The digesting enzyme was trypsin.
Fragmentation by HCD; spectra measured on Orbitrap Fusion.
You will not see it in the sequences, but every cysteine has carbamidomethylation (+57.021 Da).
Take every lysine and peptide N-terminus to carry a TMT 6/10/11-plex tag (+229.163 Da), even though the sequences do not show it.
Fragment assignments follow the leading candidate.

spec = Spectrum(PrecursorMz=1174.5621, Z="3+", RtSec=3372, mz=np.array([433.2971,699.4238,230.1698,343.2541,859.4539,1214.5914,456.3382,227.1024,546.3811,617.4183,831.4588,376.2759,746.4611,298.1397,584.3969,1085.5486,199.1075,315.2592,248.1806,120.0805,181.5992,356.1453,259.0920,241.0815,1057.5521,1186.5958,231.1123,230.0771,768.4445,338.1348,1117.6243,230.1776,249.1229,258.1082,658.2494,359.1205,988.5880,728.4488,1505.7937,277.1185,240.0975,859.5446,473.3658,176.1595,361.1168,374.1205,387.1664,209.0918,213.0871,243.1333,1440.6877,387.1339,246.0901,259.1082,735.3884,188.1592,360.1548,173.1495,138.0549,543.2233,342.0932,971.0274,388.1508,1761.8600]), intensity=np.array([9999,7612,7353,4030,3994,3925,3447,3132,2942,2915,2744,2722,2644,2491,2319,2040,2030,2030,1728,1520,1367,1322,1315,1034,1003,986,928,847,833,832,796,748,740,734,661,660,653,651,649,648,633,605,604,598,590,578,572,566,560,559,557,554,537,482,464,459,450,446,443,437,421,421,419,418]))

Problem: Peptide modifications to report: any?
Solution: No.

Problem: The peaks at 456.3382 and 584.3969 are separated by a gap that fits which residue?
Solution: The match is glutamine (Q): gap 128.0587, residue mass 128.0586.

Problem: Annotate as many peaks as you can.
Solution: 376.28 [y1], 433.30 [y2], 546.38 [y3], 617.42 [y4], 746.46 [y5], 859.54 [y6], 988.59 [y7], 1117.62 [y8], 343.25 [b1], 456.34 [b2], 584.40 [b3], 699.42 [b4], 859.45 [b5], 1085.55 [b7], 1214.59 [b8], 1440.69 [b10], 728.45 [y5-H2O], 315.26 [a1], 831.46 [a5], 1057.55 [a7], 1186.60 [a8], 199.11 [int PE-CO], 209.09 [int PE-H2O], 227.10 [int PE], 230.08 [int ND], 240.10 [int EQ-H2O], 241.08 [int EE-H2O], 243.13 [int EI], 246.09 [int MN], 249.12 [int FE-CO], 258.11 [int EQ], 259.09 [int EE], 259.11 [int FE-H2O], 277.12 [int FE], 298.14 [int PEA], 338.13 [int PEE-H2O], 356.15 [int PEE], 359.12 [int NDE], 361.12 [int MND], 374.12 [int DEE], 387.13 [int CPE], 543.22 [int PEAMN], 658.25 [int PEAMND], 120.08 [imm. F], 230.17 [tag ion]

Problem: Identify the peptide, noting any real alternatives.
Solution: ILQDCPEEPEAMNDEEQFEEIEAIGK
Assignment confidence: very high
Other contenders: none